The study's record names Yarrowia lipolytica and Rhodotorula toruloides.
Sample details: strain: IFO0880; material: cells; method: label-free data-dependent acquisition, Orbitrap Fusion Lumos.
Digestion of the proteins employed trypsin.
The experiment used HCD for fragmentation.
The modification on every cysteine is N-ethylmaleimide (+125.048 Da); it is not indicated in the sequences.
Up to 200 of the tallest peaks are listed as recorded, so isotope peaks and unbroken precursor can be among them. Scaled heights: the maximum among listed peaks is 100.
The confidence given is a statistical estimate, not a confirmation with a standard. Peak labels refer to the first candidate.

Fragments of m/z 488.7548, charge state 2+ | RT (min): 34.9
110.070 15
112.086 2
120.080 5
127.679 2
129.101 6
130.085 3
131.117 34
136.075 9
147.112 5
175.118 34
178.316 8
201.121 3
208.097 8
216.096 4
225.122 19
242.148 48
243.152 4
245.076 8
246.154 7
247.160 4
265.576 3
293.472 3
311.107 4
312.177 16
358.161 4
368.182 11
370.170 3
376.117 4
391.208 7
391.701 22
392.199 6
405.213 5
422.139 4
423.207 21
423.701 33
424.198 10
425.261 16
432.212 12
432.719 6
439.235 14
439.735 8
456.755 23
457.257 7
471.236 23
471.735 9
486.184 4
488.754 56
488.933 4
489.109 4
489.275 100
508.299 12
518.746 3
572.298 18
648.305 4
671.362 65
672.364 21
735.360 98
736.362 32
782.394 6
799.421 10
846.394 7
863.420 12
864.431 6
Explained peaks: 175.118 y1 +R | 312.177 y2 +H | 425.261 y3 +L | 572.298 y4 +M(ox) | 735.360 y5 +Y | 368.182 y5++ | 863.420 y6 +Q | 432.212 y6++ | 242.148 b2 +LQ | 405.213 b3 +Y | 508.299 y4-CH4SO | 671.362 y5-CH4SO | 799.421 y6-CH4SO | 846.394 y6-NH3 | 423.701 y6-NH3++ | 225.122 b2-NH3 | 648.305 b5-NH3 | 456.755 parent-CH4SO++ | 488.754 parent++ | 311.107 int. YM(ox) | 110.070 immonium H | 112.086 immonium R-NH3 | 136.075 immonium Y | 243.152 b2 iso1 | 457.257 parent-CH4SO++ iso1 | 672.364 y5-CH4SO iso1 | 736.362 y5 iso1 | 864.431 y6 iso1
Suggested sequence: LQYM(ox)LHR (99%)
Mods: oxidation on M4
Intensity explained: 62%
Bond coverage: 6 of 6
Cleavage: one end was not made by the enzyme